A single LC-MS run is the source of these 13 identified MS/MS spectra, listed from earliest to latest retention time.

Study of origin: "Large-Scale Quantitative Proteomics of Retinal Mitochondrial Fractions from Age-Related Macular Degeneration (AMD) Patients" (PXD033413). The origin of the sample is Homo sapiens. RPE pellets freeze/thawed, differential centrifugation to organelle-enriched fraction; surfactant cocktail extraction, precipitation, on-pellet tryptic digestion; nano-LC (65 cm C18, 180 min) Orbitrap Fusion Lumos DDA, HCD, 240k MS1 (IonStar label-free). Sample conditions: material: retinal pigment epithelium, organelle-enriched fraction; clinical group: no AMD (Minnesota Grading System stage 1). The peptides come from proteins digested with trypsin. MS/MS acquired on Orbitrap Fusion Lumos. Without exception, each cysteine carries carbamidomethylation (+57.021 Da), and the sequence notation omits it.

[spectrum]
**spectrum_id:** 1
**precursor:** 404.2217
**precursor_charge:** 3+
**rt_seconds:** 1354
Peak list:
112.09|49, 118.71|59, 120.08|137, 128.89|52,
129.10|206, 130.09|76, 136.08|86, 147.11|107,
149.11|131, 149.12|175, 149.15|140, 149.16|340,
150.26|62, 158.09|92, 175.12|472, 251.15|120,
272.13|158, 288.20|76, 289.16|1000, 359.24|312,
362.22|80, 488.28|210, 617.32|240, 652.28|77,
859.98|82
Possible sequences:
1. KIHSQEEALR | 0.99
Monoisotopic mass: 1209.6466 Da; Bond coverage: 5 of 9; Protein's organism: Homo sapiens; Order not shown by the fragments: K1-Q5
Identified fragments: 175.12: y1, 359.24: y3, 617.32: y5, 488.28: y4, 251.15: int(IH), 158.09: y1-NH3, 362.22: b3-NH3, 288.20: y2, 112.09: R-NH3 immonium

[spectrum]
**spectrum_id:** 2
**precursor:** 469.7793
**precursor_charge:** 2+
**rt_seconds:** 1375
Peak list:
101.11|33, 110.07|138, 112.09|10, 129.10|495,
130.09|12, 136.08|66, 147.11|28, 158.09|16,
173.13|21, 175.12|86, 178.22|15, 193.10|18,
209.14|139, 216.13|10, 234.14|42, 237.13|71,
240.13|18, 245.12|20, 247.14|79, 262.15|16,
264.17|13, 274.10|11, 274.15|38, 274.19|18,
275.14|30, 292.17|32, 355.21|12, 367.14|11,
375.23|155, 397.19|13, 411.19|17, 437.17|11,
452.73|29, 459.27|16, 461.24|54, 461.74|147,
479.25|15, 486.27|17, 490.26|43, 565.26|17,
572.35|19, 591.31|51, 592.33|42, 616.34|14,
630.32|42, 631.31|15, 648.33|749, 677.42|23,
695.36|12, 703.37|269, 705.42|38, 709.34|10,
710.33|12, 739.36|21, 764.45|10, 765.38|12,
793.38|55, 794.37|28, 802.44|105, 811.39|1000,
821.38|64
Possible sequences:
1. RHNALLSK | 0.90
Monoisotopic mass: 937.5457 Da; Bond coverage: 4 of 7; Protein's organism: Homo sapiens; Order not shown by the fragments: R1-A4
Identified fragments: 129.10: y1-H2O, 110.07: H immonium, 461.24: b4-H2O, 234.14: y2, 592.33: b5, 705.42: b6, 101.11: K immonium, 147.11: y1, 677.42: a6, 240.13: b4++, 479.25: b4, 130.09: y1-NH3, 216.13: y2-H2O, 764.45: y7-H2O, 112.09: R-NH3 immonium
Probably mixed in: KYGTDLSR, 2+, precursor 470.25. Ions: 175.12: y1, 262.15: y2, 292.17: b2, 375.23: y3, 490.26: y4, 565.26: b5, 591.31: y5, 648.33: y6, 765.38: b7, 811.39: y7

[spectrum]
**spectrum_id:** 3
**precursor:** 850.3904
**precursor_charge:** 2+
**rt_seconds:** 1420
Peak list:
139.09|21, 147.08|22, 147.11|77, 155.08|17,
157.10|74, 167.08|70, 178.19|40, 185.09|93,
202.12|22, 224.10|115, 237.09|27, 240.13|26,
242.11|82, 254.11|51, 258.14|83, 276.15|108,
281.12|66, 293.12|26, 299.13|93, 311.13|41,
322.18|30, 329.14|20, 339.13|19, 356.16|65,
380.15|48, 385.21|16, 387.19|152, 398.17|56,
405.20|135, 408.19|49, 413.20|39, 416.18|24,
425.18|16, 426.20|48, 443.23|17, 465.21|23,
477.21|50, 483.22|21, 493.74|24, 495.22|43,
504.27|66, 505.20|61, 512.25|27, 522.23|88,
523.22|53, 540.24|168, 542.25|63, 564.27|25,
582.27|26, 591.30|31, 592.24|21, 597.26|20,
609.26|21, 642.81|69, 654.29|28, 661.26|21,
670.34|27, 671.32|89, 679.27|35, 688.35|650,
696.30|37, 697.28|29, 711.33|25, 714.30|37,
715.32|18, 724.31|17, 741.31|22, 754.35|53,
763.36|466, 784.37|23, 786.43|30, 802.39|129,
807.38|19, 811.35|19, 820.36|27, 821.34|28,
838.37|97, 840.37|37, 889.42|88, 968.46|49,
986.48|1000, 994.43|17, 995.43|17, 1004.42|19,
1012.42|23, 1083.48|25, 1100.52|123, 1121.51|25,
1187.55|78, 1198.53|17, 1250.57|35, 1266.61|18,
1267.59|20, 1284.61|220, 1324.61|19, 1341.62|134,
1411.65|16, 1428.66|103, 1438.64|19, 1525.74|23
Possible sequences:
1. SSPSGPSNPSNPSVEEK | 0.99
Monoisotopic mass: 1698.7697 Da; Bond coverage: 15 of 16; Protein's organism: Homo sapiens; Order not shown by the fragments: none
Identified fragments: 986.48: y9, 688.35: y6, 763.36: y15++, 1284.61: y12, 540.24: int(PSGPSN), 387.19: y3-H2O, 405.20: y3, 1341.62: y13, 802.39: y7, 1100.52: y10, 224.10: int(PSG-H2O), 276.15: y2, 1428.66: y14, 185.09: int(SP), 299.13: int(PSN), 671.32: y13++, 889.42: y8, 258.14: y2-H2O, 242.11: int(PSG), 1187.55: y11, 147.11: y1, 157.10: int(SP-CO), 167.08: int(SP-H2O), 642.81: y12++, 504.27: y4, 281.12: int(PSN-H2O), 356.16: int(GPSN), 542.25: y10-NH3++, 398.17: b5-H2O, 754.35: y15-H2O++, 254.11: b3-H2O, 968.46: y9-H2O, 426.20: int(PSGPS), 495.22: b6-H2O, 413.20: int(PSVE), 714.30: b8, 696.30: b8-H2O, 591.30: y5, 670.34: y6-H2O, 493.74: y9++, 416.18: b5, 784.37: y7-H2O, 1012.42: b11, 147.08: a2, 483.22: int(PSNPS), 597.26: int(PSNPSN), 329.14: int(SPSG), 1267.59: y12-NH3, 811.35: b9, 995.43: b11-H2O isotope, 155.08: int(GP), 994.43: b11-H2O

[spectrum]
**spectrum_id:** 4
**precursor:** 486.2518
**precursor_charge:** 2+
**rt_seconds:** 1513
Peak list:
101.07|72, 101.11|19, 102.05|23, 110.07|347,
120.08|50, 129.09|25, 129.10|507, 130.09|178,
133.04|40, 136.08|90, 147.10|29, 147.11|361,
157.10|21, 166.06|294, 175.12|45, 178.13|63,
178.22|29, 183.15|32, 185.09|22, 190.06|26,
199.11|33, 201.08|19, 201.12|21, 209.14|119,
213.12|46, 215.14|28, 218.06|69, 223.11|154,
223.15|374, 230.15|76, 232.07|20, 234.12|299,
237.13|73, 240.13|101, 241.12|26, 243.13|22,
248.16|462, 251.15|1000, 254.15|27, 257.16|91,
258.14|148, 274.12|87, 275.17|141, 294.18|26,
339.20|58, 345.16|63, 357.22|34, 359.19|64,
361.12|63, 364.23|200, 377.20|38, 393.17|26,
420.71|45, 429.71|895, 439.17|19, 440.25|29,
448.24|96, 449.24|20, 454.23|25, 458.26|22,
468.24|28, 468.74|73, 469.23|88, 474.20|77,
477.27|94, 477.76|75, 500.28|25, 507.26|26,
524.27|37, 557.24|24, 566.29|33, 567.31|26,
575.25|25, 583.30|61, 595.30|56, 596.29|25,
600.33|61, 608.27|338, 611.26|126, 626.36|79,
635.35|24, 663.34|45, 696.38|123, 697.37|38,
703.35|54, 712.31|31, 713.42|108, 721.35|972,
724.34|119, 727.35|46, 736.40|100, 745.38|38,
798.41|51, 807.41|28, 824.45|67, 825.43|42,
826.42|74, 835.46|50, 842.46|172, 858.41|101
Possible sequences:
1. LHLCAETK | 0.99
Monoisotopic mass: 970.4906 Da; Bond coverage: 7 of 7; Protein's organism: Homo sapiens; Order not shown by the fragments: none
Identified fragments: 251.15: b2, 721.35: y6, 429.71: y7++, 129.10: y1-H2O, 248.16: y2, 223.15: a2, 147.11: y1, 110.07: H immonium, 608.27: y5, 364.23: b3, 130.09: y1-NH3, 724.34: b6, 858.41: y7, 448.24: y4, 274.12: int(LC), 474.20: int(LCAE), 230.15: y2-H2O, 359.19: y3-H2O, 345.16: int(LCA), 361.12: int(CAE), 595.30: b5, 703.35: y6-H2O, 420.71: y7-H2O++, 133.04: C(cam) immonium, 377.20: y3, 524.27: b4, 102.05: E immonium, 232.07: int(CA), 101.11: K immonium

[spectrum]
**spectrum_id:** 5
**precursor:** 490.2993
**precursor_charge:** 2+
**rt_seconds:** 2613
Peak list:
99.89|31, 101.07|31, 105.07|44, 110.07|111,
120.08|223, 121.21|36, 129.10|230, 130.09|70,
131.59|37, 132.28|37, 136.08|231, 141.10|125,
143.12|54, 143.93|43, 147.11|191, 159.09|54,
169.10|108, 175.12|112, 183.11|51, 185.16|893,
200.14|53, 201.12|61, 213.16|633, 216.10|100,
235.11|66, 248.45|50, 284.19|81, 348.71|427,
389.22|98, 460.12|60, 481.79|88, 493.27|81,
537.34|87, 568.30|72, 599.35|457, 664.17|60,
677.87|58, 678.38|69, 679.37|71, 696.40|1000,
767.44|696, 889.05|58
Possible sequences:
1. VIAPPLNAGK | 0.99
Monoisotopic mass: 978.5862 Da; Bond coverage: 5 of 9; Protein's organism: Homo sapiens; Order not shown by the fragments: V1-I2, P5-L6, N7-G9
Identified fragments: 696.40: y7, 185.16: a2, 767.44: y8, 213.16: b2, 599.35: y6, 348.71: y7++, 129.10: y1-H2O, 147.11: y1, 141.10: int(AP-CO), 169.10: int(AP), 389.22: y4, 481.79: p-NH3++, 493.27: int(PPLNA), 284.19: b3, 679.37: y7-NH3, 130.09: y1-NH3

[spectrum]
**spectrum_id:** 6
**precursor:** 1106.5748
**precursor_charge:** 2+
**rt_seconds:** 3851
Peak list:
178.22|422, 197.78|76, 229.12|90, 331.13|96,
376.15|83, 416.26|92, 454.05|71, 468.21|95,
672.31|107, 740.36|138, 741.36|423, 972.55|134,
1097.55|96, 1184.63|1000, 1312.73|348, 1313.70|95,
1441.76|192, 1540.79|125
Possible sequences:
1. VSQDLEVEKPDASPTSLQLR | 0.90
Monoisotopic mass: 2211.1383 Da; Bond coverage: 6 of 19; Protein's organism: Homo sapiens; Order not shown by the fragments: V1-E6, P10-D11, A12-L17, Q18-R20
Identified fragments: 1184.63: y11, 1312.73: y12, 1441.76: y13, 972.55: y9, 672.31: b6, 331.13: int(SQD), 468.21: int(PDASP), 416.26: y3, 229.12: int(DL)

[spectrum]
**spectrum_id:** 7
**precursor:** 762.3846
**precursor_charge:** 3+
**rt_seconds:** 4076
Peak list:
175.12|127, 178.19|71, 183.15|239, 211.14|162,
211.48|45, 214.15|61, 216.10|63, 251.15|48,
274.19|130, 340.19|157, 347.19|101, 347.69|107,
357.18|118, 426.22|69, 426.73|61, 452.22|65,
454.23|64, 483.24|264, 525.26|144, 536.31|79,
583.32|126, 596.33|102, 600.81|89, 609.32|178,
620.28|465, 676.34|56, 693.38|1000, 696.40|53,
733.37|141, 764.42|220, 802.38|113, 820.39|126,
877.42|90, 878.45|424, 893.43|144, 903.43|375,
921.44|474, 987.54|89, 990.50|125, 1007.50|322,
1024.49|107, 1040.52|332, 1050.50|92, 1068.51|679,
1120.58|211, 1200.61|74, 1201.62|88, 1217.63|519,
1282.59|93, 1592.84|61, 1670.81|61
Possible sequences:
1. RYNADISTFPLENAPIGHNR | 0.99
Monoisotopic mass: 2284.1349 Da; Bond coverage: 14 of 19; Protein's organism: Homo sapiens; Order not shown by the fragments: R1-D5, H18-N19
Identified fragments: 693.38: y6, 1068.51: b9, 1217.63: y11, 921.44: b8, 620.28: b5, 878.45: y8, 903.43: b8-H2O, 1040.52: a9, 1007.50: y9, 483.24: y4, 183.15: int(PL-CO), 764.42: y7, 1120.58: y10, 609.32: y11++, 211.14: int(PL), 340.19: int(PLE), 525.26: int(PLENA), 893.43: b16-NH3++, 733.37: b6, 175.12: y1, 820.39: b7, 990.50: b18-NH3++, 357.18: int(LEN), 802.38: b7-H2O, 596.33: y5, 347.19: y6++, 1050.50: b9-H2O, 600.81: y11-NH3++, 1201.62: y11-NH3 isotope, 1200.61: y11-NH3, 426.22: y3, 452.22: b8-H2O++, 454.23: int(PLEN), 676.34: y6-NH3

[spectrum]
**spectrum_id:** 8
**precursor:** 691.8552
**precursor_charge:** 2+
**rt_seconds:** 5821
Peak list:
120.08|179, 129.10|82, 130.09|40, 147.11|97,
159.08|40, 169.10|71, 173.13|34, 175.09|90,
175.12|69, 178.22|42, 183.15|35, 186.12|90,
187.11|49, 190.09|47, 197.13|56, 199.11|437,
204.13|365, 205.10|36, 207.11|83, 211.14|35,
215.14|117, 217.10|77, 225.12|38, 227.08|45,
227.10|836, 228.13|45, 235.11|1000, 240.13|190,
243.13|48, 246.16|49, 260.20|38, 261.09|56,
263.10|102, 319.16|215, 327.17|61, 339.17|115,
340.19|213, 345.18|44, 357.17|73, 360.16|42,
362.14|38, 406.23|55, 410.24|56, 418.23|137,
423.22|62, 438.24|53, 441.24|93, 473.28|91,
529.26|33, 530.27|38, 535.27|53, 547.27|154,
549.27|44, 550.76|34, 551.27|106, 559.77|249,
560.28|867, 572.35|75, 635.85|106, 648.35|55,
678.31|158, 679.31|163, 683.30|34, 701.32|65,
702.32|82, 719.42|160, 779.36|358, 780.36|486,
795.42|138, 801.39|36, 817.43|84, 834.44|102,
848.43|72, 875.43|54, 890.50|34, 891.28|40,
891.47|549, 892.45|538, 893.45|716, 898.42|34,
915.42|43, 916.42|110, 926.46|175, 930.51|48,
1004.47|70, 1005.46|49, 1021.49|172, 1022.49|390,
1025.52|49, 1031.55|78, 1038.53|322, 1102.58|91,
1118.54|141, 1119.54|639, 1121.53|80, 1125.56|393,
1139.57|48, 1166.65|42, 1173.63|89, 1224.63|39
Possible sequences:
1. GTVSFGDFVQVAR | 0.99
Monoisotopic mass: 1381.6990 Da; Bond coverage: 10 of 12; Protein's organism: Homo sapiens; Order not shown by the fragments: G1-T2, Q10-V11
Identified fragments: 1119.54: b11-H2O, 891.47: y8, 1125.56: y10, 1038.53: y9, 240.13: b3-H2O, 120.08: F immonium, 719.42: y6, 834.44: y7, 473.28: y4, 817.43: y7-NH3, 572.35: y5, 175.12: y1, 327.17: b4-H2O, 246.16: y2, 345.18: b4, 549.27: b6, 159.08: b2, 1224.63: y11
Probably mixed in: DFPELTMEVDGK, 2+, precursor 690.82. Ions: 147.11: y1, 204.13: y2, 263.10: b2, 319.16: y3, 360.16: b3, 418.23: y4, 547.27: y5, 678.31: y6, 779.36: y7, 1021.49: y9, 1118.54: y10

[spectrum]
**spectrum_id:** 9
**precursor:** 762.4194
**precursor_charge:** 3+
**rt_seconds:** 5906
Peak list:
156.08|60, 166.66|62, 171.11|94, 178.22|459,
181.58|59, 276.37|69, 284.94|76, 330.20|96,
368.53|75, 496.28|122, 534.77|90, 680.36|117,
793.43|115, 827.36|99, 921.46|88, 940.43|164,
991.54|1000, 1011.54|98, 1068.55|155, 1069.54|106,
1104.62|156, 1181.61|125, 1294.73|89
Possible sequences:
1. LKPSNAQSQNILPTIGFSIEK | 0.90
Monoisotopic mass: 2284.2427 Da; Bond coverage: 5 of 20; Protein's organism: Homo sapiens; Order not shown by the fragments: L1-N10, P13-T14, G16-K21
Identified fragments: 991.54: y9, 1104.62: y10, 1068.55: b10, 1181.61: b11, 496.28: y9++, 680.36: y6, 793.43: y7, 171.11: int(IG), 534.77: b10++, 1294.73: b12

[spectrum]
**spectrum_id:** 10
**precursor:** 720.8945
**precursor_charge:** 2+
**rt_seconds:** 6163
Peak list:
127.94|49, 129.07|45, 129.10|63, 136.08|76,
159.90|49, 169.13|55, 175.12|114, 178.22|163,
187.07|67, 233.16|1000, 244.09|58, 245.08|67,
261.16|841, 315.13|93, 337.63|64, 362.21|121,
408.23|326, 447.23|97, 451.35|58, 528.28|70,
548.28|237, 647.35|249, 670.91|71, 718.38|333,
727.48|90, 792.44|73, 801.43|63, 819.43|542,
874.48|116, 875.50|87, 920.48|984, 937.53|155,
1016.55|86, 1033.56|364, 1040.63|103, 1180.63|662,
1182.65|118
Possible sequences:
1. FIFLTTAVTNSAR | 0.99
Monoisotopic mass: 1439.7773 Da; Bond coverage: 9 of 12; Protein's organism: Homo sapiens; Order not shown by the fragments: F1-I2, N10-A12
Identified fragments: 233.16: a2, 920.48: y9, 261.16: b2, 1180.63: y11, 819.43: y8, 1033.56: y10, 718.38: y7, 408.23: b3, 647.35: y6, 548.28: y5, 362.21: int(FLT), 175.12: y1, 447.23: y4, 875.50: b8-H2O

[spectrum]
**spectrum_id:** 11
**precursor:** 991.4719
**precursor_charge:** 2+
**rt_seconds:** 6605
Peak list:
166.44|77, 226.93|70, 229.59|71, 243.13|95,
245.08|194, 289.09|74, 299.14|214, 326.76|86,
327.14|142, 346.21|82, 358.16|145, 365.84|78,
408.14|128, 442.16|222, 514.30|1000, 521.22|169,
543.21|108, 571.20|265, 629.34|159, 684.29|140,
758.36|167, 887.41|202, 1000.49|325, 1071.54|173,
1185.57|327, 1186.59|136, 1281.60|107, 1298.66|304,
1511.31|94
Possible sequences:
1. YYDEIINALEEDPAAQK | 0.99
Monoisotopic mass: 1980.9317 Da; Bond coverage: 12 of 16; Protein's organism: Homo sapiens; Order not shown by the fragments: P13-A14, A15-K17
Identified fragments: 514.30: y5, 1185.57: y11, 1000.49: y9, 1298.66: y12, 571.20: b4, 442.16: b3, 299.14: a2, 887.41: y8, 245.08: int(DE), 1071.54: y10, 758.36: y7, 629.34: y6, 358.16: int(DEI), 327.14: b2, 684.29: b5, 408.14: int(YDE), 543.21: a4, 243.13: int(EI), 346.21: y3

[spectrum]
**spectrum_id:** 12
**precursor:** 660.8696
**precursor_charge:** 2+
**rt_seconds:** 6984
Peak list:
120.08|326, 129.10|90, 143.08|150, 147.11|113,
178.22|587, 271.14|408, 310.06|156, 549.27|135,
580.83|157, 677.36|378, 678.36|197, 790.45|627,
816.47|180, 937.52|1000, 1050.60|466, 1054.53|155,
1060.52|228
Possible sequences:
1. AAQLFLCSLGLK | 0.99
Monoisotopic mass: 1319.7271 Da; Bond coverage: 6 of 11; Protein's organism: Homo sapiens; Order not shown by the fragments: C7-L11
Identified fragments: 937.52: y8, 790.45: y7, 1050.60: y9, 271.14: b3, 677.36: y6, 120.08: F immonium, 580.83: y10-H2O++, 143.08: b2, 147.11: y1, 129.10: y1-H2O

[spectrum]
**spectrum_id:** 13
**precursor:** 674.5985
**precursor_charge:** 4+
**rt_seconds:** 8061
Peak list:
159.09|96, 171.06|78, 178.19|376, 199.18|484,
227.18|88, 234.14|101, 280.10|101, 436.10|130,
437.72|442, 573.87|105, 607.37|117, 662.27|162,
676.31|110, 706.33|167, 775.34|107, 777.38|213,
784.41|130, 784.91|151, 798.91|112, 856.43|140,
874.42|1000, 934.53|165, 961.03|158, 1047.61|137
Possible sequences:
1. LICCDILDVLDKHLIPAANTGESK | 0.90
Monoisotopic mass: 2694.3721 Da; Bond coverage: 7 of 23; Protein's organism: Homo sapiens; Order not shown by the fragments: C3-D5, L7-I15, A18-E22, S23-K24
Identified fragments: 874.42: y9, 199.18: a2, 437.72: y9++, 777.38: y8, 706.33: y7, 662.27: b5, 961.03: y18++, 856.43: y9-H2O, 436.10: int(CCD), 775.34: b6, 234.14: y2, 227.18: b2